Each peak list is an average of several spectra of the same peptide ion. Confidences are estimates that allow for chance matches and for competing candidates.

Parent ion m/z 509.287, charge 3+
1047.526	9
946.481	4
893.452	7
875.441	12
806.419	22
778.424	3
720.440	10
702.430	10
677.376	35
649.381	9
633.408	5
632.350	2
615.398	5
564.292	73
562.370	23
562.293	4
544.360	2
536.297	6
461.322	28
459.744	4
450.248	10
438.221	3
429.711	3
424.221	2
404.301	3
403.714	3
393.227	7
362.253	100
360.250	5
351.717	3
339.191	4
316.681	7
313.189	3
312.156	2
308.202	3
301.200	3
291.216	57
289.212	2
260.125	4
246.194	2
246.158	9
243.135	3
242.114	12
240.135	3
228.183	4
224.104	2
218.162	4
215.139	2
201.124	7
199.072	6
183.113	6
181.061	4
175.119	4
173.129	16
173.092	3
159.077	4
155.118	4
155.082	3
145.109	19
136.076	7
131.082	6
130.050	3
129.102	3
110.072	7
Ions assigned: 362.253 (y2) | 564.292 (b4) | 291.216 (y1) | 677.376 (b5) | 461.322 (y3) | 562.370 (y4) | 806.419 (b6) | 145.109 (whole tag) | 173.129 (int. TV-CO) | 875.441 (b7-H2O) | 242.114 (int. SAT-H2O) | 702.430 (y6-H2O) | 720.440 (y6) | 450.248 (b3) | 246.158 (b1) | 1047.526 (b9-H2O) | 649.381 (a5) | 201.124 (int. TV) | 893.452 (b7) | 393.227 (b2) | 183.113 (int. TV-H2O) | 131.082 (int. SA-CO) | 536.297 (a4) | 633.408 (y5) | 615.398 (y5-H2O) | 218.162 (a1) | 159.077 (int. SA) | 260.125 (int. SAT) | 946.481 (b8-H2O) | 351.717 (y6-H2O++) | 173.092 (int. AT) | 308.202 (y5-H2O++) | 155.082 (int. AT-H2O) | 243.135 (int. LE) | 778.424 (a6) | 544.360 (y4-H2O) | 215.139 (int. LE-CO)
Leading candidate: (+144.10)-TFGNLESATVAK(+144.10) (0.99)
Order not shown by the fragments: none

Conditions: Source organism: Plasmodium falciparum. Fragmentation was done with HCD.